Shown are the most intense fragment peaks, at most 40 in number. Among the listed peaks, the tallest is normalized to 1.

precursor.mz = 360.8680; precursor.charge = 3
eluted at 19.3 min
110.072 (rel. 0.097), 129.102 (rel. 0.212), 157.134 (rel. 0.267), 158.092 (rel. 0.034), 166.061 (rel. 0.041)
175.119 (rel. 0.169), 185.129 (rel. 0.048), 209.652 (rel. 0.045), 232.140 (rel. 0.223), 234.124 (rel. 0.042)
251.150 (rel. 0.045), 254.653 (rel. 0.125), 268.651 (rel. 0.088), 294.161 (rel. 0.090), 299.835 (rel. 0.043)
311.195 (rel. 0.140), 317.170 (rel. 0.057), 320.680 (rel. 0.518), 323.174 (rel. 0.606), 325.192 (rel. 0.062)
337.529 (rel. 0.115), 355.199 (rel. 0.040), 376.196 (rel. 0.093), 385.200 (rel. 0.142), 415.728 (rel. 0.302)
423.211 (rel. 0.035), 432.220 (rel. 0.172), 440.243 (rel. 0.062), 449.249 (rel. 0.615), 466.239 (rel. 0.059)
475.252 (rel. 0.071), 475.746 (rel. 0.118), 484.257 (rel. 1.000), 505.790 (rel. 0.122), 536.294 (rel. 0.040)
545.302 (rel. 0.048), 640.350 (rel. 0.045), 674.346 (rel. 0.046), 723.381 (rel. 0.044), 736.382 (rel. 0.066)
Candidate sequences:
* LHRELAEGR - high
PTMs: none
Precursor mass error: -1.3 ppm
Explained intensity: 56%
Bonds covered: 7 of 8
Protein match: Serine/threonine-protein kinase MRCK gamma (CDC42BPG, Q6DT37)
Residues: 494-502
Residues the ladder does not order: A6-E7
Peaks accounted for: 110.072 [Imm-H]; 157.134 [int. LA-CO]; 158.092 [y1-NH3]; 175.119 [y1]; 185.129 [int. LA]; 232.140 [y2]; 251.150 [b2]; 268.651 [b4++]; 323.174 [y8+++]; 325.192 [b5++]; 415.728 [y7++]; 423.211 [int. HRE]; 432.220 [y4]; 475.252 [y8-H2O++]; 475.746 [y8-NH3++]; 484.257 [y8++]; 536.294 [b4]; 545.302 [y5]; 674.346 [y6]

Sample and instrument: The sample analysed here came from Homo sapiens. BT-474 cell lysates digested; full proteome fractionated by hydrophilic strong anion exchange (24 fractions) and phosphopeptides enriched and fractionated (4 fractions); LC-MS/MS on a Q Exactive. Recorded for this sample: material: cultured breast cancer cells. The proteins had been digested by trypsin. Dissociation method: HCD.